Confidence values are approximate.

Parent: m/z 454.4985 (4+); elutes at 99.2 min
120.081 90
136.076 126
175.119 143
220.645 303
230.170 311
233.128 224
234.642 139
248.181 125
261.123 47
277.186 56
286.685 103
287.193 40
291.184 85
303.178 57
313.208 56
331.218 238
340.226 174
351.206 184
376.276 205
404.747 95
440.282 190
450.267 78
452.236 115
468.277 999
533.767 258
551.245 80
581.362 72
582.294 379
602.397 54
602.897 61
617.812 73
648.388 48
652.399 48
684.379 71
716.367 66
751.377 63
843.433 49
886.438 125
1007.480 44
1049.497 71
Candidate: (+229.16)-THLAPYSDELRQR (almost certain)
Mods: a TMT 6/10/11-plex tag on the N-terminus; Precursor mass error: +0.6 ppm; Explained intensity: 72%; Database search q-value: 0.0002; Species: Homo sapiens; Residues the ladder does not order: S7-D8, L10-R11
Annotated peaks: 136.08 imm(Y); 175.12 y1; 230.17 whole tag; 233.13 internal-PY-CO; 234.64 b2++; 261.12 internal-PY; 286.69 y4++; 291.18 b3++; 303.18 y2; 331.22 b1; 351.21 y5++; 440.28 a2; 450.27 b2-H2O; 452.24 y7++; 468.28 b2; 533.77 y8++; 581.36 b3; 582.29 y9++; 617.81 y10++; 652.40 b4; 684.38 y5-NH3; 886.44 y7-NH3; 1049.50 y8-NH3

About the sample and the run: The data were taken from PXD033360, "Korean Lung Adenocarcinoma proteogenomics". The biological material was derived from Homo sapiens. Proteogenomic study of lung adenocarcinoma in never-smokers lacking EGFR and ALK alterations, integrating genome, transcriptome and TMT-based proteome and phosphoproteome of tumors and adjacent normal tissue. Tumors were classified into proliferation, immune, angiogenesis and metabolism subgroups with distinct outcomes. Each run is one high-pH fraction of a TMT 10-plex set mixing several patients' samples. Sample conditions: material: lung tissue; clinical group: never-smoker lung adenocarcinoma without EGFR or ALK alteration; extract: tryptic peptides, high-pH reversed-phase fraction, global proteome; fraction: 13. Enzyme: trypsin. Peptides were fragmented with HCD and the spectra were recorded on Q Exactive.